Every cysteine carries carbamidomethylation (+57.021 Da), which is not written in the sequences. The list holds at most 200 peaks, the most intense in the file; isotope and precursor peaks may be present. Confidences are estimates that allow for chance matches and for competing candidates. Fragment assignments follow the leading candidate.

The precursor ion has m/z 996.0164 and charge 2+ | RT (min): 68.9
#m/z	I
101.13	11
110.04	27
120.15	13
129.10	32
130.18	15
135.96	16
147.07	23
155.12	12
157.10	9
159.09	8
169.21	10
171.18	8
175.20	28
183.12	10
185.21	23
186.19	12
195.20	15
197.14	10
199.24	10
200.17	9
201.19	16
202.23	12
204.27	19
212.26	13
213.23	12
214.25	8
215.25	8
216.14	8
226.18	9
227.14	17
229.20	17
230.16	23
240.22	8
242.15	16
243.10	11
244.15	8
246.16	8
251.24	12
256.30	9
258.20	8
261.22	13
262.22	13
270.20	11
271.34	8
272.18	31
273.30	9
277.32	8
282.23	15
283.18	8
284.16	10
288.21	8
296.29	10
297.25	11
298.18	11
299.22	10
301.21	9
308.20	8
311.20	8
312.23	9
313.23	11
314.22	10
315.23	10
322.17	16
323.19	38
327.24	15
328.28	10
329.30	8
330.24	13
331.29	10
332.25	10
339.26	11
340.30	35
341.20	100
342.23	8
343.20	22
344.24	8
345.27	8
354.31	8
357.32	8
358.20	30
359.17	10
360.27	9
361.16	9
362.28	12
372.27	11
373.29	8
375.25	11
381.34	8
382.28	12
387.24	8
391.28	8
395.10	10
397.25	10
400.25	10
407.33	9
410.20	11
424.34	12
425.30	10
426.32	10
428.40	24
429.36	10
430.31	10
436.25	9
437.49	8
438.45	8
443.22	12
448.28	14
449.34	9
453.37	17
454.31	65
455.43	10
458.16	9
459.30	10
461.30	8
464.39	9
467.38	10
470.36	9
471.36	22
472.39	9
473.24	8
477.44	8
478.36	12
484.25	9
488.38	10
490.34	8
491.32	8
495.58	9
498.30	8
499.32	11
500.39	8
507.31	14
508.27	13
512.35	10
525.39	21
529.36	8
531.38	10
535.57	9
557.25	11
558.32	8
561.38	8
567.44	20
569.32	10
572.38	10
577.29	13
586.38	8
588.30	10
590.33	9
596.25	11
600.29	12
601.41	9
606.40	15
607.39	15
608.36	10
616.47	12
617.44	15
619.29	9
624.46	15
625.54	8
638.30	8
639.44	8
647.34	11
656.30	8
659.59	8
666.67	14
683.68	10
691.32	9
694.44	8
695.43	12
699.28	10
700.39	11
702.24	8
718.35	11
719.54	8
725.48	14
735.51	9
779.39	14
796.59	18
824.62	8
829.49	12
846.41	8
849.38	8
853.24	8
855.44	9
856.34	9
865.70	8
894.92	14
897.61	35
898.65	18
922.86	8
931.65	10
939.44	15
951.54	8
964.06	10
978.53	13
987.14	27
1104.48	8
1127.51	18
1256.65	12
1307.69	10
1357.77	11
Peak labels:
147.07 → y1
204.27 → y2
341.20 → y3
454.31 → y4
567.44 → y5
638.30 → y6
695.43 → y7
796.59 → y8
897.61 → y9
1256.65 → y12
1357.77 → y13
230.16 → b2
358.20 → b3
471.36 → b4
735.51 → b6
129.10 → y1-H2O
323.19 → y3-H2O
340.30 → b3-H2O
453.37 → b4-H2O
718.35 → b6-NH3
846.41 → b7-H2O
101.13 → a1
330.24 → a3
606.40 → a5
978.53 → b8-NH3 or y10-H2O
987.14 → precursor-H2O^2
110.04 → H immonium
359.17 → b3 13C
455.43 → y4 13C
472.39 → b4 13C
898.65 → y9 13C
Matches:
  QTQLYTEMVTTGAIIHGK, very strong
Calculated monoisotopic mass: 1990.0194 Da
Precursor error: -0.6 ppm
Explained intensity: 28%
Bond coverage: 14 of 17
Precursor neutral mass: 1990.018 Da
Residues the ladder does not order: Q1-T2, E7-V9

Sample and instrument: Source species: Salmonella phage SPN3US. Recorded for this sample: material: cells; medium: M9CA medium with glucose. Proteins were proteolysed with trypsin. Mass spectrometer used: Orbitrap Fusion Lumos. Low-resolution MS/MS; allow 0.5 m/z on fragment masses.